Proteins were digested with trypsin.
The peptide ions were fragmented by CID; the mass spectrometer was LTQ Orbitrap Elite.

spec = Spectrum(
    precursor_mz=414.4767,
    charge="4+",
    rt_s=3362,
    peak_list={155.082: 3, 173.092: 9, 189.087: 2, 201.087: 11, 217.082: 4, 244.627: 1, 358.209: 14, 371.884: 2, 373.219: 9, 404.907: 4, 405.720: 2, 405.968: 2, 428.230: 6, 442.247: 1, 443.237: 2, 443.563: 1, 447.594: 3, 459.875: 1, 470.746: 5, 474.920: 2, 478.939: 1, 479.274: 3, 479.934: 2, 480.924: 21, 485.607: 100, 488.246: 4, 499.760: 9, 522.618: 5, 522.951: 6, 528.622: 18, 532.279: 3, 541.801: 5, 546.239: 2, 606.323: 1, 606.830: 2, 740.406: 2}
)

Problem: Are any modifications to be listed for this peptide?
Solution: Modifications to report: none.

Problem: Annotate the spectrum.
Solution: y3 at 373.219, y4 at 488.246, y4++ at 244.627, y6++ at 358.209, y8++ at 479.274, y9+++ at 371.884, y10+++ at 404.907, y11+++ at 447.594, y12+++ at 485.607, y13+++ at 528.622, b2 at 201.087, b8++ at 470.746, b11+++ at 428.230, a2 at 173.092

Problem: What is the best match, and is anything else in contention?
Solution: AENQVRLEVKDPTR (prob. 99%)

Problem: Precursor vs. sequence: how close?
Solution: Against the calculated m/z of 414.4772, the error is -1.3 ppm.

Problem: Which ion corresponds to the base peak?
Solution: At m/z 485.607 the ion is y12+++, which denotes the last 12 residues (NQVRLEVKDPTR), charge 3+.

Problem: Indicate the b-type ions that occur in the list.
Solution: b2, b8 and b11.